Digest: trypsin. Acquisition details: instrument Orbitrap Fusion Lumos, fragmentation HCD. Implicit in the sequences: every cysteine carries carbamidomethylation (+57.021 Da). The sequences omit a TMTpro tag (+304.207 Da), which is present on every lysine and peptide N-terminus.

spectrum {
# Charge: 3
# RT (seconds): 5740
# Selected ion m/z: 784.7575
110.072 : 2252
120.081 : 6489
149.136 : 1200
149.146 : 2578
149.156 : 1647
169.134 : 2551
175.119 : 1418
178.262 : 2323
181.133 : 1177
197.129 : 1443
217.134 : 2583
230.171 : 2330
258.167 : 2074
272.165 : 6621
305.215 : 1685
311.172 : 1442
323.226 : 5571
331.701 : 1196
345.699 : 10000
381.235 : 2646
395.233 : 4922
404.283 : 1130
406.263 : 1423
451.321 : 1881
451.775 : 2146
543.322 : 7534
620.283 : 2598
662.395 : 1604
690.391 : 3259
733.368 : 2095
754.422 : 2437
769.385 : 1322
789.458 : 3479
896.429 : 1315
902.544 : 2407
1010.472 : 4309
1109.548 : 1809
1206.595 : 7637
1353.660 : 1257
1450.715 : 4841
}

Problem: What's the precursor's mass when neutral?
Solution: Subtract 1.00728 from the m/z and multiply the result by 3: 2351.251 Da.

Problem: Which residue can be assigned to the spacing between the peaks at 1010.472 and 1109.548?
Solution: That is a gap of 99.076, so it matches valine (V) (residue mass 99.068).

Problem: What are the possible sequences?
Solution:
  THFVLPFPVNYIGECVR (prob. 99%)

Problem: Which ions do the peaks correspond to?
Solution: 175.119 y1, 620.283 y5, 733.368 y6, 896.429 y7, 1010.472 y8, 1109.548 y9, 1206.595 y10, 1353.660 y11, 1450.715 y12, 406.263 b1, 543.322 b2, 272.165 b2 2+, 690.391 b3, 345.699 b3 2+, 789.458 b4, 395.233 b4 2+, 902.544 b5, 451.775 b5 2+, 662.395 a3, 169.134 PV-CO internal, 197.129 PV internal, 311.172 PVN internal, 110.072 imm H, 120.081 imm F, 305.215 intact tag

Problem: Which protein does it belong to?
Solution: Presequence protease, mitochondrial (Pitrm1, Q8K411), residues 854 to 870.